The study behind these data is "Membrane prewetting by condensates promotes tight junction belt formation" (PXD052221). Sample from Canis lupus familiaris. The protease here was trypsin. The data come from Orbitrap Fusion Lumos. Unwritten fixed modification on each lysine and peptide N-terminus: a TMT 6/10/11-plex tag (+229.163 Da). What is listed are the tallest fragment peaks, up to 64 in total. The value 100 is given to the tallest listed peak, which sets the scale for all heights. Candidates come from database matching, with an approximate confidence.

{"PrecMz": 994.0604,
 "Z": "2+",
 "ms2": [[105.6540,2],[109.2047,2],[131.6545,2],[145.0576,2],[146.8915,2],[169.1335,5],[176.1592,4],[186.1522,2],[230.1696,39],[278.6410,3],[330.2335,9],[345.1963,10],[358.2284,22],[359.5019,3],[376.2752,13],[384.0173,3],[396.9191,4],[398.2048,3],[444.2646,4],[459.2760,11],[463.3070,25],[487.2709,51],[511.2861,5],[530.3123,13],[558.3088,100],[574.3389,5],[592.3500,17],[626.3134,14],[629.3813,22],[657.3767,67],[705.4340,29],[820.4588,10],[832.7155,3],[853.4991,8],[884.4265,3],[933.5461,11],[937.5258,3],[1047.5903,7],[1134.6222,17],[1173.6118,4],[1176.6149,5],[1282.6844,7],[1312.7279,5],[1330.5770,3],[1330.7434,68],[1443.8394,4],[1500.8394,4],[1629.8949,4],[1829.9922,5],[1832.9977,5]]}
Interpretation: QEAVPVSNLDIESK (99%)
Mods: only the fixed ones; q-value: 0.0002; Precursor neutral mass: 1986.106 Da
Peak annotations: 376.2752 y1, 463.3070 y2, 592.3500 y3, 705.4340 y4, 820.4588 y5, 933.5461 y6, 1047.5903 y7, 1134.6222 y8, 1330.7434 y10, 1500.8394 y12, 1629.8949 y13, 358.2284 b1, 487.2709 b2, 558.3088 b3, 657.3767 b4, 853.4991 b6, 1282.6844 b10, 574.3389 y3-H2O, 1312.7279 y10-H2O, 330.2335 a1, 459.2760 a2, 530.3123 a3, 629.3813 a4, 398.2048 int(PVSN), 511.2861 int(PVSNL), 626.3134 int(PVSNLD), 230.1696 intact tag